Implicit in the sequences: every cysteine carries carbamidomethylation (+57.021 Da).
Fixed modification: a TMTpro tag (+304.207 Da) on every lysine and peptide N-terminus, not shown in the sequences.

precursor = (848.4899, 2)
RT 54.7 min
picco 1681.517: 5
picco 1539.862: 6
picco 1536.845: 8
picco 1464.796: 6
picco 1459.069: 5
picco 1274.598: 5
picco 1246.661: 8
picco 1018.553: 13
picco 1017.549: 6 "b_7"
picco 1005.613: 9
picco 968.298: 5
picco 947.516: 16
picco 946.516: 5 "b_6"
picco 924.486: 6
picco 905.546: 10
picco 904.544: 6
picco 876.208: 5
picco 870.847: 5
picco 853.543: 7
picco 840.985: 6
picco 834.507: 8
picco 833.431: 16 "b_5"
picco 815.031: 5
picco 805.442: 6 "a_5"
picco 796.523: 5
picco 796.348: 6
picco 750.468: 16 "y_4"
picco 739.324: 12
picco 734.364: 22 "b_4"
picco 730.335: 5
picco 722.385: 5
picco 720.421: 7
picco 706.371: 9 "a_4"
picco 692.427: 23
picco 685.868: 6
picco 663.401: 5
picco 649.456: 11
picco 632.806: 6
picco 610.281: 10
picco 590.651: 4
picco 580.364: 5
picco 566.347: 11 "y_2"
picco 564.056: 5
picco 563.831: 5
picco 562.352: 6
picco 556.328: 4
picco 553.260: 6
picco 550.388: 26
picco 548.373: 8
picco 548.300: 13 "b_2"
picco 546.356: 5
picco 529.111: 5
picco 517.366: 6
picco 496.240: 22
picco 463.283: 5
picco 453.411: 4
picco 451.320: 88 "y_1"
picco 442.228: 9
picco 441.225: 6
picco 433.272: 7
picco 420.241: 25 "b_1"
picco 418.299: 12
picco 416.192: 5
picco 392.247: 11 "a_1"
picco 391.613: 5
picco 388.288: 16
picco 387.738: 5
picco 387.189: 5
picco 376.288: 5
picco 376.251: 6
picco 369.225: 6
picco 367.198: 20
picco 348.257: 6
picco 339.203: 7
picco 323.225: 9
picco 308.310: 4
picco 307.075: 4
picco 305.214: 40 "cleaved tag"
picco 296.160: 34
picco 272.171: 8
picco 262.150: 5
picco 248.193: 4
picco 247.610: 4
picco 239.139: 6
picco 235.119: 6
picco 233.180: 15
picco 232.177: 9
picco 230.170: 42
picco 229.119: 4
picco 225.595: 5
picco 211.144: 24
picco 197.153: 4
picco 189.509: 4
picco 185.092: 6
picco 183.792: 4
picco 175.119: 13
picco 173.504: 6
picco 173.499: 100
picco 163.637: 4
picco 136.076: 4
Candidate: DQGEVIALDK
ID confidence: very high, 99%
PTMs: only the fixed ones
Molecular formula: C62[13C]14H128N14[15N]4O24
Calculated mass: 1694.9700 Da
Intensity explained: 25%
Bonds covered: 8 of 9
Protein match: NOL1/NOP2/Sun domain family, member 6 (Predicted) (Nsun6, F7ENF9)
Position in protein: 258-267
Taxon: Rattus norvegicus
Precursor neutral mass: 1694.965 Da
Order not fixed by the main ion series: G3-E4

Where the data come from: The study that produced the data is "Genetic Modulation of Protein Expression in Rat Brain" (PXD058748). The analysed material came from Rattus norvegicus. Sample conditions: material: whole brain. Protease used: trypsin. Instrument used: Orbitrap Fusion. Fragmentation used: HCD.